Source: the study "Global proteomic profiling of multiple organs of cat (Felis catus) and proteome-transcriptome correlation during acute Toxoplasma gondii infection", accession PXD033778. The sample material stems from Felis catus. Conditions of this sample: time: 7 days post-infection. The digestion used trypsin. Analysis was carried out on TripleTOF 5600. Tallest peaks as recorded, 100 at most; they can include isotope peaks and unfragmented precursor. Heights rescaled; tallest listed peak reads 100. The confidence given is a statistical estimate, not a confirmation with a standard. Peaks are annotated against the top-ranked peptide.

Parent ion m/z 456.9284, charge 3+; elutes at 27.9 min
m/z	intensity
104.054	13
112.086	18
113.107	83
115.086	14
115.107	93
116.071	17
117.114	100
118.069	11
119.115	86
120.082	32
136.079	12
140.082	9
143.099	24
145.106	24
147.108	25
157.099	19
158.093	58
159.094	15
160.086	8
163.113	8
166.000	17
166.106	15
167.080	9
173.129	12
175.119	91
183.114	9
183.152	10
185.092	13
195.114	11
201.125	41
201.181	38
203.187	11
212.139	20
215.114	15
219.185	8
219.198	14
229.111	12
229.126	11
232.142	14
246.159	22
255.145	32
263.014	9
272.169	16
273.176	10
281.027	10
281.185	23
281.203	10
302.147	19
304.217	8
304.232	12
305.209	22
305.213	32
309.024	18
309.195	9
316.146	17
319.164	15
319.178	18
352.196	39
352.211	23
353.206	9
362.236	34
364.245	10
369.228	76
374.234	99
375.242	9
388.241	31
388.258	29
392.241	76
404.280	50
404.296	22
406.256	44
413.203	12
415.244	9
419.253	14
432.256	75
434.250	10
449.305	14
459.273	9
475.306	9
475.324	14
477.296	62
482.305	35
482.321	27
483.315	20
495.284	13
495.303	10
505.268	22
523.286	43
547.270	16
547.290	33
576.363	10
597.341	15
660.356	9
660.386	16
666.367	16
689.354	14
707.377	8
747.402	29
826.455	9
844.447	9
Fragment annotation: 117.11: tag reporter, 115.11: tag reporter, 175.12: y1, 119.12: tag reporter, 113.11: tag reporter, 158.09: y1-NH3, 362.24: b1, 547.29: y5, 255.15: y2-NH3, 305.21: whole tag, 747.40: y7, 112.09: R-NH3 immonium, 272.17: y2, 475.32: b2, 495.28: y9-H2O(2+), 660.36: y6
Top hit: (itraq8)-GLFSLTSSPR (prob. 85%); or another sequence or form (prob. 15%)
Mods: an iTRAQ 8-plex tag on the N-terminus; Molecular formula: C54[13C]7H101N16[15N]O18; Theoretical neutral mass: 1367.7716 Da; Mass error: -6.0 ppm; Explained intensity: 30%; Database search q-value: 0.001; Protein match: Cell adhesion molecule 1 (CADM1, A0ABI7Y638); Residues the ladder does not order: T6-S8